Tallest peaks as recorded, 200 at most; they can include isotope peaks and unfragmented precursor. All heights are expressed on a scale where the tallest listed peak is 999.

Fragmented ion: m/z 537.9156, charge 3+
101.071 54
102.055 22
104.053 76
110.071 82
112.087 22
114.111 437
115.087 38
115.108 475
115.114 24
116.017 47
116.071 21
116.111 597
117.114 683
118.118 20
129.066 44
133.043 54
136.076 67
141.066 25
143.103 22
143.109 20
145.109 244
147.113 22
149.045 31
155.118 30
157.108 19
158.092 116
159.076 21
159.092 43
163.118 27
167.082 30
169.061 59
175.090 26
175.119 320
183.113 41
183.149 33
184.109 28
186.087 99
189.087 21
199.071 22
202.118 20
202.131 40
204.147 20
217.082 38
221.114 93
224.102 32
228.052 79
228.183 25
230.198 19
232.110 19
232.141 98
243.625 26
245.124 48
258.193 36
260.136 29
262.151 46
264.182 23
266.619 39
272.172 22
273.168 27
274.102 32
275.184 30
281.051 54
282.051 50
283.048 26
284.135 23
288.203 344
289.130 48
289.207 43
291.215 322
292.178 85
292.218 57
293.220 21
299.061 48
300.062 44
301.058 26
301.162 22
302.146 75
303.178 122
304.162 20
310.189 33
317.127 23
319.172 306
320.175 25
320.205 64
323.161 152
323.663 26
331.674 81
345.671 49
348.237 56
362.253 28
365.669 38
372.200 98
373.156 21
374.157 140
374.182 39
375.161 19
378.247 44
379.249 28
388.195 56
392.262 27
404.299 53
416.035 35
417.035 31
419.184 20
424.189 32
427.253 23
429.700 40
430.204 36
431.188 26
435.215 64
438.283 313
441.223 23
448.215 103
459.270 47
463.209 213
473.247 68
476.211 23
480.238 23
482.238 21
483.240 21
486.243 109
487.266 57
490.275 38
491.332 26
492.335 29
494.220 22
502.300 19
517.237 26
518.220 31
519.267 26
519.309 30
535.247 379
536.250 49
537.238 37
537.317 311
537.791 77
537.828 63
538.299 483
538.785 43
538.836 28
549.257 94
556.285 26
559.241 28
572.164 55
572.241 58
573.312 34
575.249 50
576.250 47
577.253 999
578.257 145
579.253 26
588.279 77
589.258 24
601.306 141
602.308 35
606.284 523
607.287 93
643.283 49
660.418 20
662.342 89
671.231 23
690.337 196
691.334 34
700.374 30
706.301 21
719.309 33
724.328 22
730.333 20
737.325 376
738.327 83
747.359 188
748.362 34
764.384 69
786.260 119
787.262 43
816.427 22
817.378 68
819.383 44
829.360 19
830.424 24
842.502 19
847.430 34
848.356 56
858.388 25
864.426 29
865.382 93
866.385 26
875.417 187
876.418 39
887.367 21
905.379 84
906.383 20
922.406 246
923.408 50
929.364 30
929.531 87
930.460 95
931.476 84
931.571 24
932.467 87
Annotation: 175.119: y1, 262.151: y2, 319.172: y3, 448.215: y4, 535.247: y5, 606.284: y6, 737.325: y7, 865.382: y8, 922.406: y9, 202.131: b1, 303.178: b2, 463.209: b3, 577.253: b4, 690.337: b5, 747.359: b6, 875.417: b7, 157.108: y1-H2O, 158.092: y1-NH3, 245.124: y2-NH3, 301.162: y3-H2O, 302.146: y3-NH3, 430.204: y4-H2O, 431.188: y4-NH3, 517.237: y5-H2O, 518.220: y5-NH3, 588.279: y6-H2O, 589.258: y6-NH3, 719.309: y7-H2O, 848.356: y8-NH3, 424.189: y8-H2O^2, 905.379: y9-NH3, 559.241: b4-H2O, 730.333: b6-NH3, 858.388: b7-NH3, 275.184: a2, 435.215: a3, 549.257: a4, 662.342: a5, 141.066: internal AS-H2O, 159.076: internal AS, 186.087: internal GQ, 189.087: internal SE-CO, 199.071: internal SE-H2O, 217.082: internal SE, 274.102: internal SEG, 317.127: internal GQM, 101.071: Imm-Q, 102.055: Imm-E, 104.053: Imm-M, 112.087: Imm-R-NH3, 133.043: Imm-C(cam), 145.109: intact tag, 114.111: reporter ion, 115.108: reporter ion, 115.114: reporter ion, 116.111: reporter ion, 117.114: reporter ion, 118.118: reporter ion M+1, 320.175: y3 M+1, 536.250: y5 M+1, 578.257: b4 M+1, 607.287: y6 M+1, 691.334: b5 M+1, 738.327: y7 M+1, 748.362: b6 M+1, 866.385: y8 M+1, 876.418: b7 M+1, 906.383: y9-NH3 M+1, 923.408: y9 M+1
Ranked matches:
- [iTRAQ4plex]-GTC[Carbamidomethyl]NIGQMASEGSR [99%]
Mods: an iTRAQ 4-plex tag on the N-terminus and carbamidomethylation on C3 | Formula: C59[13C]3H106N21[15N]O24S2 | Intensity explained: 55% | Cleavages seen: 13 of 13 | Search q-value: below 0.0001 | Protein: Actin-like 11 (Actl11, Q9D5V1) | Position in protein: 162-175 | Species: Mus musculus | Precursor neutral mass: 1610.725 Da | Residues the ladder does not order: none

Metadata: Sample: Mus musculus. Conditions of this sample: material: sperm; itraq mix: Cmtm4 knockout and wild type. The peptides come from proteins digested with trypsin. MS instrument: Q Exactive.